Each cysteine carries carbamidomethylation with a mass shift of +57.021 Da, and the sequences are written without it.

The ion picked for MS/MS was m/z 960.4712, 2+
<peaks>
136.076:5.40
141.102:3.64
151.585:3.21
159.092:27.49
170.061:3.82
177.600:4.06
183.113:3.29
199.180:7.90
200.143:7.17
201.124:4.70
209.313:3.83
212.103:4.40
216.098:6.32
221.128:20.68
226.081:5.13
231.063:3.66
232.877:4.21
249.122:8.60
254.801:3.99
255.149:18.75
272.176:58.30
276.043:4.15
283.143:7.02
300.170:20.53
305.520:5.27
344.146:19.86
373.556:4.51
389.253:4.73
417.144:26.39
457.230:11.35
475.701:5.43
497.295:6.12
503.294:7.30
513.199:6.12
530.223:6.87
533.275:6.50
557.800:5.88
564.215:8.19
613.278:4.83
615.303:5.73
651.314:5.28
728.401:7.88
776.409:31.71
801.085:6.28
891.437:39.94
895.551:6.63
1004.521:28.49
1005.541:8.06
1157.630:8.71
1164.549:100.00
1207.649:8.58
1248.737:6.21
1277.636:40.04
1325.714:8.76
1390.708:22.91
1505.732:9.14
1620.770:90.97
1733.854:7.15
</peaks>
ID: WLN[Deamidated]DLLCLDCLNITR
Est. probability: 0.99
Molecular formula: C83H134N22O26S2; Calculated mass: 1918.9281 Da; Precursor error: -0.1 ppm; Share of listed intensity explained: 66%; Bonds covered: 11 of 14; Protein match: RNA cytidine acetyltransferase (NAT10, Q9H0A0); Protein positions: 480-494; Organism: Homo sapiens; Neutral mass: 1918.928 Da
Annotation:
<peaks>
136.076:5.40 = unknown
141.102:3.64 = unknown
151.585:3.21 = unknown
159.092:27.49 = imm W
170.061:3.82 = unknown
177.600:4.06 = unknown
183.113:3.29 = unknown
199.180:7.90 = unknown
200.143:7.17 = unknown
201.124:4.70 = unknown
209.313:3.83 = unknown
212.103:4.40 = unknown
216.098:6.32 = unknown
221.128:20.68 = unknown
226.081:5.13 = unknown
231.063:3.66 = internal N[Deamidated]D
232.877:4.21 = unknown
249.122:8.60 = unknown
254.801:3.99 = unknown
255.149:18.75 = unknown
272.176:58.30 = a2
276.043:4.15 = unknown
283.143:7.02 = unknown
300.170:20.53 = b2
305.520:5.27 = unknown
344.146:19.86 = internal LN[Deamidated]D
373.556:4.51 = unknown
389.253:4.73 = y3
417.144:26.39 = unknown
457.230:11.35 = internal LN[Deamidated]DL
475.701:5.43 = unknown
497.295:6.12 = unknown
503.294:7.30 = y4
513.199:6.12 = b4-NH3
530.223:6.87 = b4
533.275:6.50 = unknown
557.800:5.88 = unknown
564.215:8.19 = unknown
613.278:4.83 = unknown
615.303:5.73 = unknown
651.314:5.28 = unknown
728.401:7.88 = unknown
776.409:31.71 = y6
801.085:6.28 = unknown
891.437:39.94 = y7
895.551:6.63 = unknown
1004.521:28.49 = y8
1005.541:8.06 = unknown
1157.630:8.71 = unknown
1164.549:100.00 = y9
1207.649:8.58 = unknown
1248.737:6.21 = unknown
1277.636:40.04 = y10
1325.714:8.76 = unknown
1390.708:22.91 = y11
1505.732:9.14 = y12
1620.770:90.97 = y13
1733.854:7.15 = y14
</peaks>

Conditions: Sample source (organism): Homo sapiens. Sample details: run type: fraction series; strain: MHCC97H; material: cells; health: hepatocellular carcinoma; method: Q Exactive, data-dependent LC-MS/MS; fraction: fraction 15. Fragmentation | HCD.